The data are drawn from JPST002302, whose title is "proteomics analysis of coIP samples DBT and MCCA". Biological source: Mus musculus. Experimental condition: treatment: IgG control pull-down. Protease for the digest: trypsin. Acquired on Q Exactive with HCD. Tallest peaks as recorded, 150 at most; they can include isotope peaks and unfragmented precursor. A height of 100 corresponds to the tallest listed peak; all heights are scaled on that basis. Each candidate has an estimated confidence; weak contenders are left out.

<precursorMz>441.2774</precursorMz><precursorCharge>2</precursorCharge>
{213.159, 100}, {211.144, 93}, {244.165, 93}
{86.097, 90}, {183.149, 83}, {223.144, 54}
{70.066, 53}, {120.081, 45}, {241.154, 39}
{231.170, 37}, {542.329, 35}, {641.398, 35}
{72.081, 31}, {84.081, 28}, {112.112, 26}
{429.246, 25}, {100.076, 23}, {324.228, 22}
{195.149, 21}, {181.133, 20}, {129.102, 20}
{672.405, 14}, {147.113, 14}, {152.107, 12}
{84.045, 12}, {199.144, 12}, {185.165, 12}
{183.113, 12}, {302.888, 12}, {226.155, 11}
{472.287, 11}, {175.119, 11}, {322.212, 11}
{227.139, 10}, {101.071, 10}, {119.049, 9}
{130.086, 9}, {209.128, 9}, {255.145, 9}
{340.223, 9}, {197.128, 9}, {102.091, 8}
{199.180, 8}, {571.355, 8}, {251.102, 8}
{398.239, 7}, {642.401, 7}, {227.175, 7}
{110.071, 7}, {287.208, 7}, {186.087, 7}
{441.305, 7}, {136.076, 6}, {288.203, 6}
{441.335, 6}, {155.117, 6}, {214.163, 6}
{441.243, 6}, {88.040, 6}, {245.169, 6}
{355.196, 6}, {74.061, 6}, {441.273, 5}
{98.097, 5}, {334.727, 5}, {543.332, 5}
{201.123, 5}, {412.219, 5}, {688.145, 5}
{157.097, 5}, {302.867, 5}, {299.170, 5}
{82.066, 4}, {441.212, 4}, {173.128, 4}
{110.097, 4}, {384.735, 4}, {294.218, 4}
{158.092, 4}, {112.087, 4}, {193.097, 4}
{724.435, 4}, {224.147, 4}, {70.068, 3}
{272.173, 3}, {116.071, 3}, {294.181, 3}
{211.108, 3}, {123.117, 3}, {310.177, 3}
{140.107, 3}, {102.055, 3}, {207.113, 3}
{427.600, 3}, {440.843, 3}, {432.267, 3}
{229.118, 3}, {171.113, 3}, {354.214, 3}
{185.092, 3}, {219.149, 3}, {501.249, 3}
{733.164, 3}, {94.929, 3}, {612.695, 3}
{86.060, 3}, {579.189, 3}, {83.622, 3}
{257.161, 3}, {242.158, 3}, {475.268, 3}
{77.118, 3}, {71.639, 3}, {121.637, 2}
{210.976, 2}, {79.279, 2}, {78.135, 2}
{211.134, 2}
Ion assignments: 147.113: y1 +K; 244.165: y2 +P; 429.246: y4 +GQ; 542.329: y5 +L; 641.398: y6 +V; 140.107: b1 +(+26.02)-L; 241.154: b2 +T; 340.223: b3 +V; 129.102: y1-H2O; 130.086: y1-NH3; 226.155: y2-H2O; 227.139: y2-NH3; 354.214: y3-H2O; 355.196: y3-NH3; 412.219: y4-NH3; 724.435: y7-H2O; 223.144: b2-H2O; 322.212: b3-H2O; 112.112: a1; 213.159: a2; 432.267: parent-H2O²⁺; 441.273: parent²⁺; 158.092: internal GQ-CO; 171.113: internal LG; 173.128: internal TV-CO; 183.113: internal TV-H2O; 186.087: internal GQ; 201.123: internal TV; 299.170: internal LGQ; 398.239: internal VLGQ; 70.066: immonium P; 72.081: immonium V; 74.061: immonium T; 84.045: immonium Q-NH3; 84.081: immonium K-NH3; 86.097: immonium L/I; 101.071: immonium Q; 214.163: a2 iso1; 224.147: b2-H2O iso1; 242.158: b2 iso1; 245.169: y2 iso1; 543.332: y5 iso1; 642.401: y6 iso1
Putative IDs:
1. (+26.02)-LTVLGQPK	fairly high, 85%
2. other	very low, 15%
Theoretical neutral mass: 880.5382 Da
Mass error: +2.3 ppm
Matched intensity: 54%
Cleavages seen: 6 of 7
Measured neutral mass: 880.540 Da